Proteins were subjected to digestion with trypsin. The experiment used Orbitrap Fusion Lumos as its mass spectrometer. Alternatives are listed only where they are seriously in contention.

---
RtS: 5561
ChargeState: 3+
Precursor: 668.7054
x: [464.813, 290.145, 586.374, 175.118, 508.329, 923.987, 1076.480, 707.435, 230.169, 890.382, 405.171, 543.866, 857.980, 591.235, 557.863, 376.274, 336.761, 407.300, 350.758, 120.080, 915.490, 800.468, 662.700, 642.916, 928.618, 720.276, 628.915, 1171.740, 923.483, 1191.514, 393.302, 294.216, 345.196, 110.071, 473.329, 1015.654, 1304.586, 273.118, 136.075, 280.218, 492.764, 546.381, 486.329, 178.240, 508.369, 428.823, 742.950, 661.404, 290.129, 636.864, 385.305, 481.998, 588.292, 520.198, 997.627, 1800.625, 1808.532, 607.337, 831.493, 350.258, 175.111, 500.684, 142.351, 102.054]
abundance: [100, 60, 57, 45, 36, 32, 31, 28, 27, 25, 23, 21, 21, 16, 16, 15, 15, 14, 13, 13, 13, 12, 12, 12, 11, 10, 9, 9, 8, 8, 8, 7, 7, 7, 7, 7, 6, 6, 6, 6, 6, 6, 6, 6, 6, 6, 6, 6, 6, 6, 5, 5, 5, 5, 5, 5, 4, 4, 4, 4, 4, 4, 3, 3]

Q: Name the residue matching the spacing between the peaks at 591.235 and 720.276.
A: The difference is 129.041, which corresponds to glutamate (E), residue mass 129.043.

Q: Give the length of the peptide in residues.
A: Length: 14 residues.

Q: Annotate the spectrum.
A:
  102.054 Imm-E
  175.118 y1
  230.169 cleaved tag
  273.118 y2-NH3
  290.145 y2
  294.216 b1++
  350.758 b2++
  405.171 y3
  407.300 b3++
  464.813 b4++
  508.329 b5++
  520.198 y4
  557.863 b6++
  586.374 b7++
  591.235 y5
  642.916 b8++
  662.700 prec-H2O+++
  707.435 b9++
  720.276 y6
  742.950 b10++
  800.468 b11++
  857.980 b12++
  890.382 y8
  915.490 b13++
  928.618 b4
  1015.654 b5
  1076.480 y10
  1171.740 b7
  1191.514 y11
  1304.586 y12

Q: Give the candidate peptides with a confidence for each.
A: (tmt)-K(tmt)ILDSVGIEADDDR
Assignment confidence: 99%

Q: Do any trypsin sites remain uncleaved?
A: Yes; the enzyme missed 1, after K1.

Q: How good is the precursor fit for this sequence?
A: We calculate m/z 668.7053, so the error is +0.1 ppm.